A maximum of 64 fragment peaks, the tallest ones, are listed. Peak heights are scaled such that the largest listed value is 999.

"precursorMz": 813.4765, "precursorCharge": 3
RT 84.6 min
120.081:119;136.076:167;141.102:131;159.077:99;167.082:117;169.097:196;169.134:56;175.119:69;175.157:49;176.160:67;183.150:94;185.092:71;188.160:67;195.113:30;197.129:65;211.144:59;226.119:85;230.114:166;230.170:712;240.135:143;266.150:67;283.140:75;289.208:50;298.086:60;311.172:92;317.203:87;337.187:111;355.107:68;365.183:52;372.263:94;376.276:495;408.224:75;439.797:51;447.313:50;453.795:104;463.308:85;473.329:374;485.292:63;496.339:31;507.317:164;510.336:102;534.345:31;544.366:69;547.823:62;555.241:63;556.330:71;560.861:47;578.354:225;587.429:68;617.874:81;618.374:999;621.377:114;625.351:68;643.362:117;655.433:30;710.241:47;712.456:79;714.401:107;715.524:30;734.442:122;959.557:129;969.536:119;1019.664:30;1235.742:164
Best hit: [TMT6plex]-K[TMT6plex]GVYLTDIMPQGVAMK[TMT6plex]
Confidence in the match: 0.99
PTMs: a TMT 6/10/11-plex tag on the N-terminus, a TMT 6/10/11-plex tag on K1 and a TMT 6/10/11-plex tag on K16
Formula: C102[13C]12H191N22[15N]3O28S2
Calculated mass: 2437.4045 Da
Assigned peaks: 376.276 [y1+ +K[TMT6plex]]; 507.317 [y2+ +M]; 578.354 [y3+ +A]; 734.442 [y5+ +GV]; 959.557 [y7+ +PQ]; 587.429 [b1+ +[TMT6plex]-K[TMT6plex]]; 372.263 [b3++ +GV]; 453.795 [b4++ +Y]; 1019.664 [b5+ +L]; 510.336 [b5++]; 560.861 [b6++ +T]; 1235.742 [b7+ +D]; 618.374 [b7++]; 715.524 [a3+]; 283.140 [internal-PQG]; 136.076 [immonium Y]; 230.170 [intact tag]

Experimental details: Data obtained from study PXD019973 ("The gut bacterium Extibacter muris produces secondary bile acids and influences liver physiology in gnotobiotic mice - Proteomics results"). Sample: Mus musculus. The digest was prepared with trypsin. Measurements were performed with Q Exactive HF as the instrument.